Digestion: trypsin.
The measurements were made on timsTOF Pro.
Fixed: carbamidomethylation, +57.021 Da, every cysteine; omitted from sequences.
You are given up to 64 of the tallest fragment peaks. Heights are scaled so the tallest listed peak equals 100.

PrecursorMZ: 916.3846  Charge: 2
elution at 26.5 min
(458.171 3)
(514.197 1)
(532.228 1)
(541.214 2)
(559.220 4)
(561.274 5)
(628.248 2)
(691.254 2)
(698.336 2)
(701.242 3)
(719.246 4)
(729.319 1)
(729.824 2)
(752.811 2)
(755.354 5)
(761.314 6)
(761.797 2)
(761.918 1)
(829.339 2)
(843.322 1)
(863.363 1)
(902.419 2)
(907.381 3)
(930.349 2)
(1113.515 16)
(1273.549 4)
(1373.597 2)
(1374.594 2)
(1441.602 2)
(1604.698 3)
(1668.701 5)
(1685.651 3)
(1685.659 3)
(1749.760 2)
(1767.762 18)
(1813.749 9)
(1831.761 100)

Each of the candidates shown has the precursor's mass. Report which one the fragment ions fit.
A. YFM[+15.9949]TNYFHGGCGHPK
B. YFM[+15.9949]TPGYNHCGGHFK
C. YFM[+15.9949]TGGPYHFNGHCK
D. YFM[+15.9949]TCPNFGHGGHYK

Choose D, YFM[+15.9949]TCPNFGHGGHYK. Matched ions (b and y): 8 for A, 8 for B, 8 for C and 16 for D.

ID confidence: 0.99
Fragment ions: 458.171 (b3); 541.214 (b4-H2O); 559.220 (b4); 561.274 (y5); 691.254 (a5); 698.336 (y6); 701.242 (b5-H2O); 719.246 (b5); 729.319 (y13-CH4SO 2+); 729.824 (y13-CH4SO 2+ M+1); 752.811 (y13-NH3 2+); 755.354 (y7); 761.314 (y13 2+); 761.797 (b13 2+); 843.322 (b14 2+); 902.419 (y8); 907.381 (p-H2O 2+); 930.349 (b7); 1113.515 (y10); 1273.549 (y11); 1374.594 (y12); 1604.698 (y14-CH4SO); 1668.701 (y14); 1685.659 (b14); 1831.761 (p)